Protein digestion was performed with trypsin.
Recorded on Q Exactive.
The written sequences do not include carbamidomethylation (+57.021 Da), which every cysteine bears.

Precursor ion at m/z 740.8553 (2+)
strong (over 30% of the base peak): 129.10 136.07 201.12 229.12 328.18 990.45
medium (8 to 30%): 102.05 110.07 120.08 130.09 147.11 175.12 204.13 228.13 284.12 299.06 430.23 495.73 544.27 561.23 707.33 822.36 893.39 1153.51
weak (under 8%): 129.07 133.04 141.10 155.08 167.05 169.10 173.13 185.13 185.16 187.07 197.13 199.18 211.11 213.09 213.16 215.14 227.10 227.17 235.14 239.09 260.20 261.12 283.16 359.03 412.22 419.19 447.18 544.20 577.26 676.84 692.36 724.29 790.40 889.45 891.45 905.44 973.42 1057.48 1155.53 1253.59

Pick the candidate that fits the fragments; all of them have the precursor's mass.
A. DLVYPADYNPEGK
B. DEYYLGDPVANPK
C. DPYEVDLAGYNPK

Answer: A (DLVYPADYNPEGK). Matched ions (b and y): 13 for A, 1 for B and 2 for C.

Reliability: almost certain
Peak assignments: 229.12: b2; 990.45: y9; 201.12: a2; 136.07: imm(Y); 328.18: b3; 129.10: y1-H2O; 430.23: y4; 495.73: y9++; 147.11: y1; 1153.51: y10; 102.05: imm(E); 284.12: int PAD; 707.33: y6; 893.39: y8; 130.09: y1-NH3; 204.13: y2; 561.23: int PADYN; 822.36: y7; 544.27: y5; 577.26: y10++; 141.10: int PA-CO; 169.10: int PA; 185.16: int LV-CO; 447.18: int YPAD; 213.16: int LV; 227.10: int PE; 261.12: int YP; 187.07: int AD; 973.42: y9-NH3; 211.11: b2-H2O; 412.22: y4-H2O